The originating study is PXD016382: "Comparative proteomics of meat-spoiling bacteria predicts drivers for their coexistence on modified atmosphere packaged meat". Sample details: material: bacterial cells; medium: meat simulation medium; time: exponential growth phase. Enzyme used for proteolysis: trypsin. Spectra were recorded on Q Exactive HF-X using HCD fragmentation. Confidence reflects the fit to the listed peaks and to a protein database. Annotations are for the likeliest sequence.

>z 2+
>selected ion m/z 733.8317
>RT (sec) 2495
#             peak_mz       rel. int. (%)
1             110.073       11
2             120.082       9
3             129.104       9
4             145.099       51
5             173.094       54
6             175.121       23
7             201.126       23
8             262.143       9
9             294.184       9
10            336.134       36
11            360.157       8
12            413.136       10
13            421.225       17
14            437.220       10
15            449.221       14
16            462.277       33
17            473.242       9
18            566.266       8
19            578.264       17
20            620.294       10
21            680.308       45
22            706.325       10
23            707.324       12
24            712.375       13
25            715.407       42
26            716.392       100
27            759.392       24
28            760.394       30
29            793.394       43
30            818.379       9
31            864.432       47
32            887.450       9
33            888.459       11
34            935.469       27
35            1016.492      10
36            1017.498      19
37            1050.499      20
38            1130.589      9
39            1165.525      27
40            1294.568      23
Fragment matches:
175.121	y1
437.220	y3
566.266	y4
680.308	y5
793.394	y6
864.432	y7
935.469	y8
1050.499	y9
1165.525	y10
1294.568	y11
173.094	b2
145.099	a2
120.082	imm. F
Sequence: TAEDDAAINEFDR
Reliability: 99%
Runners-up: n/a
Calculated monoisotopic mass: 1465.6321 Da | Bond coverage: 10 of 12 | Precursor neutral mass: 1465.649 Da | Residues whose order the peaks leave open: T1-A2, F11-D12